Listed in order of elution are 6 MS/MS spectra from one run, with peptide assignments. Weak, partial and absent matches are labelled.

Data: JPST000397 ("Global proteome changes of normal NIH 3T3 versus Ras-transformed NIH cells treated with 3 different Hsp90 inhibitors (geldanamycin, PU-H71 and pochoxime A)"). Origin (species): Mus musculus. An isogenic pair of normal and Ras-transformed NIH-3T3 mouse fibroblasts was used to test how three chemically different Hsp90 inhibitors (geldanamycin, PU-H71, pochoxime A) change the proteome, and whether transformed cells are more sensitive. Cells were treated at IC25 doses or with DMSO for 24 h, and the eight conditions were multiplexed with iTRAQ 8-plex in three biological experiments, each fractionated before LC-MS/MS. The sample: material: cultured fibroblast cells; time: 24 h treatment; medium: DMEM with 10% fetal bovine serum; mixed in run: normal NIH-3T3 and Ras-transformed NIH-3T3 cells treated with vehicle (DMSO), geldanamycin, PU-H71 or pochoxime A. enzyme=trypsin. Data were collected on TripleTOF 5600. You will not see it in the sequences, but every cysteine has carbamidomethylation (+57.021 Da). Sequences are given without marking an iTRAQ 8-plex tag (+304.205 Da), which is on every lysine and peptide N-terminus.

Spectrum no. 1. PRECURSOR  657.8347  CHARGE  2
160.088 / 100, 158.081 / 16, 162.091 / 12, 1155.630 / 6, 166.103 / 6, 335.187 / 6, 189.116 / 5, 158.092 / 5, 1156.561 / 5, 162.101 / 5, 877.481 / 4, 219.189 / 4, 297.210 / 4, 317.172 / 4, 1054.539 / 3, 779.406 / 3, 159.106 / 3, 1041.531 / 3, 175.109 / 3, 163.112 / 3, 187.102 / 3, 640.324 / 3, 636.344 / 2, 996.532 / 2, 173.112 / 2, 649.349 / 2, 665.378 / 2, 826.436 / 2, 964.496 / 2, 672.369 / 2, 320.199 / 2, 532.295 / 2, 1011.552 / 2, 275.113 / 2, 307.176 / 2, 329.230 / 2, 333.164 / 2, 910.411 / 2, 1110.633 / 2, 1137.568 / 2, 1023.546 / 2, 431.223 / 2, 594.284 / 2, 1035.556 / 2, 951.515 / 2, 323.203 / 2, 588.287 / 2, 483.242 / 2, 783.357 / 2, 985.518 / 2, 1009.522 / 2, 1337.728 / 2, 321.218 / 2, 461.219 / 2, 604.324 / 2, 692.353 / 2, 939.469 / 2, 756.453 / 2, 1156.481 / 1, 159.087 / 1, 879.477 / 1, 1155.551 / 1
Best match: unknown

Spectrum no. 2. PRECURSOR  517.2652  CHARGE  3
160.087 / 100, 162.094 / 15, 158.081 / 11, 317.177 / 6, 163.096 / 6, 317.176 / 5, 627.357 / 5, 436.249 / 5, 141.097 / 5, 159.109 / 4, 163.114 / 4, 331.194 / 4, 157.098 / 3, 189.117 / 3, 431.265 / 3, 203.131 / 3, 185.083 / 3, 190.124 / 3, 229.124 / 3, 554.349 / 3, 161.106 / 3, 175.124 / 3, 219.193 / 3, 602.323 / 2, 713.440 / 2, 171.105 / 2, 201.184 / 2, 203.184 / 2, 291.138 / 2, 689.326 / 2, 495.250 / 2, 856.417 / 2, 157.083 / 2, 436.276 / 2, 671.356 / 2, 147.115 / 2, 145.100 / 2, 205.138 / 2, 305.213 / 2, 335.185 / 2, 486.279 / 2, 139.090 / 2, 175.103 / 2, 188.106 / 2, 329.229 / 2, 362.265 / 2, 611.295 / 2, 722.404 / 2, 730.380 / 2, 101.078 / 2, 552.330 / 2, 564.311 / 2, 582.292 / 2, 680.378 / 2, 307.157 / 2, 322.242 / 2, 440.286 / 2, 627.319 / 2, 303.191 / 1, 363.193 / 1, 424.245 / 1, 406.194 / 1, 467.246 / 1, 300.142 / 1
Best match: unknown

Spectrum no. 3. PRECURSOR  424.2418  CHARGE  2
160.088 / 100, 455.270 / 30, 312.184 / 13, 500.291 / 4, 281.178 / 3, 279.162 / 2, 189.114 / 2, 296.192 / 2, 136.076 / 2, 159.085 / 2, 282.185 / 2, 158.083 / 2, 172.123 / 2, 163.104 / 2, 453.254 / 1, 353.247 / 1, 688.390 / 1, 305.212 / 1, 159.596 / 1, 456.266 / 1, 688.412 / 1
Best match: not identified

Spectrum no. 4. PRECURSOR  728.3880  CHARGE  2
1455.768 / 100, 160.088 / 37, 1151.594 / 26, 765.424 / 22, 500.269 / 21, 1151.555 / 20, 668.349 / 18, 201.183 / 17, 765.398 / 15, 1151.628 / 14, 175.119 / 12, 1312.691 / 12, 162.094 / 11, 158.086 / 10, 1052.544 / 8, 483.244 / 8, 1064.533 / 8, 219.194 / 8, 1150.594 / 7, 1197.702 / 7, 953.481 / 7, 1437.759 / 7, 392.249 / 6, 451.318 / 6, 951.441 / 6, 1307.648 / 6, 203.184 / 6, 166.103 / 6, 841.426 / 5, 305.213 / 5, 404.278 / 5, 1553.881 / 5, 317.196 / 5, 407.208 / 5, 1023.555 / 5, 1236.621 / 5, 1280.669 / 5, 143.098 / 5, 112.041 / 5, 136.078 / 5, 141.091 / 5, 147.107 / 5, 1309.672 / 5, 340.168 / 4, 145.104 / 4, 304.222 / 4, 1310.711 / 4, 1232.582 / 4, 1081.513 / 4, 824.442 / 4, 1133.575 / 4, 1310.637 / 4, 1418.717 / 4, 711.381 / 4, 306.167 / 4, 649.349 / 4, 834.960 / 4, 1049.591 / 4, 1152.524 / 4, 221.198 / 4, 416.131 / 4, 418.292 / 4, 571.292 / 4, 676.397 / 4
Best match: SLSSQIETMR
P(correct): 40%
Fragment matches:
mz,ion
175.119,y1+
305.213,whole tag
392.249,b1+
407.208,y3+
951.441,y8+
1049.591,b7+
1064.533,y9+

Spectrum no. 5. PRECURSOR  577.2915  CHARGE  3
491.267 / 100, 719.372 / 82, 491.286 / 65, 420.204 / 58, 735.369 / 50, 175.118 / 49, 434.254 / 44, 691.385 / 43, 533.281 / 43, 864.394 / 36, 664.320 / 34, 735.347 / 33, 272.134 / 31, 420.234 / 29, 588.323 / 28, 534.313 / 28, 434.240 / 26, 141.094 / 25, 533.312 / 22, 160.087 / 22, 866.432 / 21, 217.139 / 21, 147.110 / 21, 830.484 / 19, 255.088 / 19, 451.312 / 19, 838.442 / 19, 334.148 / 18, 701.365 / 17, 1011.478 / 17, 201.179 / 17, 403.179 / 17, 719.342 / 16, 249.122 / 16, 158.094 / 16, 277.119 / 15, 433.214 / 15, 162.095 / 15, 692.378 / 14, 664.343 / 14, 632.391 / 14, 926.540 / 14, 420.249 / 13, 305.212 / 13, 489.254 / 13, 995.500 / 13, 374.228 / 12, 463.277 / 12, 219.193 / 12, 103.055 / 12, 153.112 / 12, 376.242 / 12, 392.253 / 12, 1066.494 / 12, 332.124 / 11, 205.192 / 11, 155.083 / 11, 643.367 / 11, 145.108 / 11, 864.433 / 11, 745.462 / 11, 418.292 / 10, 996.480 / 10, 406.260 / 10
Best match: no confident match

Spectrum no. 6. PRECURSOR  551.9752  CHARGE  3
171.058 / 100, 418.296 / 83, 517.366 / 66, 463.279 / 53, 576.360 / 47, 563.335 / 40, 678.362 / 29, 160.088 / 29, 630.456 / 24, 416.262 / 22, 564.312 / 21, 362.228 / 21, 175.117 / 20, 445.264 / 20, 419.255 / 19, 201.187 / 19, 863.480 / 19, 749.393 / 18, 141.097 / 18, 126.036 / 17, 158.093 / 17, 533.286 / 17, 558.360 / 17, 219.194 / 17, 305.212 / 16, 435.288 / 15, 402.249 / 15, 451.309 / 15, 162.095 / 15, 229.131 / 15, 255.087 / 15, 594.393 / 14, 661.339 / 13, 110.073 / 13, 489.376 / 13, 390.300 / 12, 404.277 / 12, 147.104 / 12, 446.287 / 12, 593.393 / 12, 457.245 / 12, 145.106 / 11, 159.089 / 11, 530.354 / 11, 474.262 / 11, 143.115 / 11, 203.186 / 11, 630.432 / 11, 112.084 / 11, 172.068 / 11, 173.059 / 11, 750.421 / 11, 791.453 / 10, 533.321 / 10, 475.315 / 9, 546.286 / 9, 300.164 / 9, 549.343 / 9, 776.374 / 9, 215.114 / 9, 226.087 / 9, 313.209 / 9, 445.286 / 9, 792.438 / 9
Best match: not identified